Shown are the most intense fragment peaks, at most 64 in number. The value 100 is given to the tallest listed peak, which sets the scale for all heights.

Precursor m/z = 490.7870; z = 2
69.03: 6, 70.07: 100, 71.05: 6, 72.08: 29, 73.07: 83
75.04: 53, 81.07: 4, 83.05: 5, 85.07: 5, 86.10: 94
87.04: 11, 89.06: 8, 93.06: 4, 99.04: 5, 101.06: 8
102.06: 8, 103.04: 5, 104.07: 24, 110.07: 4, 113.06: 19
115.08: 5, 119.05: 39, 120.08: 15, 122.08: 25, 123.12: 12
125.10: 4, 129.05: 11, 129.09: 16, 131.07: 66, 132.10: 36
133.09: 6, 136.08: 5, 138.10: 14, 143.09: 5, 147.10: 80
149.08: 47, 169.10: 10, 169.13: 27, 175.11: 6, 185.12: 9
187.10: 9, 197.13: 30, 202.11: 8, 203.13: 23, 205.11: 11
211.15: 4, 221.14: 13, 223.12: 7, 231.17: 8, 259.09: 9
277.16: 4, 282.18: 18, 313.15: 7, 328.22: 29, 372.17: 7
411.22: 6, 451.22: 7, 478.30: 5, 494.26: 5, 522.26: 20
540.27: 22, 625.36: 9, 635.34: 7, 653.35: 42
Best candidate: EELPALPVL
Match confidence: very high
Mods: none; Matched intensity: 37%; Bonds covered: 6 of 8; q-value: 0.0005; Source protein: Mitogen-activated protein kinase-binding protein 1 (MAPKBP1, O60336); Residues: 798-806; Taxon: Homo sapiens; Observed mass: 979.559 Da
Ion assignments: 132.10: y1 | 231.17: y2 | 328.22: y3 | 259.09: b2 | 372.17: b3 | 540.27: b5 | 653.35: b6 | 451.22: b4-H2O | 522.26: b5-H2O | 635.34: b6-H2O | 102.06: a1 | 625.36: a6 | 282.18: internal-LPA | 411.22: internal-ELPA | 478.30: internal-PALPV | 70.07: imm P | 72.08: imm V | 86.10: imm L/I

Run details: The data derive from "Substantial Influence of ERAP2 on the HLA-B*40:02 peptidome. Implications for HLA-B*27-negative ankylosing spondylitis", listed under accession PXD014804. Organism: Homo sapiens. Conditions of this sample: strain: HMy2.C1R transfected with HLA-B*40:02; material: B lymphoblastoid cells; extract: HLA class I-bound peptides (W6/32 immunoaffinity, acid elution). There was no protease digestion in this experiment. Peptides were fragmented with HCD and the spectra were recorded on Q Exactive.